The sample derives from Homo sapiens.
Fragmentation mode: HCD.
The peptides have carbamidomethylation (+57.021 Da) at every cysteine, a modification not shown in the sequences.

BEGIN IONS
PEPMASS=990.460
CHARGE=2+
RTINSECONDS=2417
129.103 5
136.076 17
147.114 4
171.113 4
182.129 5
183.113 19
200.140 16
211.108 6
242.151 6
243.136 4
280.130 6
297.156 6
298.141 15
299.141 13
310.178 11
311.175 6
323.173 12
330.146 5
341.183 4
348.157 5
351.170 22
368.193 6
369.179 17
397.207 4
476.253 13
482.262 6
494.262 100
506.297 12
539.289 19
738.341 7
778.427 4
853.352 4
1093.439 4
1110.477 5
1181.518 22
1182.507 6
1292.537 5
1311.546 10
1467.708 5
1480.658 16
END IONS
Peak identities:
147.114: y1+ +K
310.178: y2+ +Y
397.207: y3+ +S
494.262: y4+ +P
738.341: y6+ +ED
853.352: y7+ +D
1110.477: y9+ +QE
1181.518: y10+ +A
1480.658: y13+ +GLE
129.103: y1-H2O+
476.253: y4-H2O+
1093.439: y9-NH3+
1292.537: y11-H2O+
211.108: b2-H2O+
298.141: b3-H2O+
369.179: b4-H2O+
482.262: b5-H2O+
539.289: b6-H2O+
171.113: internal LG
242.151: internal ALG
243.136: internal LE
330.146: internal PSY-H2O
348.157: internal PSY
136.076: Y immonium
Candidates:
1. Q[+0.9840]VSALGLEAQEDEDPSYK	high
2. QVSALGLEAQEDEDPSYK isolated at M+1	very low
Either deamidation, or the instrument picked a heavier isotope.
Chemical formula: C84H130N20O35
Monoisotopic mass: 1978.9007 Da
Intensity explained: 67%
Measured neutral mass: 1978.905 Da
Residues whose order the peaks leave open: Q1-L5, G6-E8, Q10-E11, E13-D14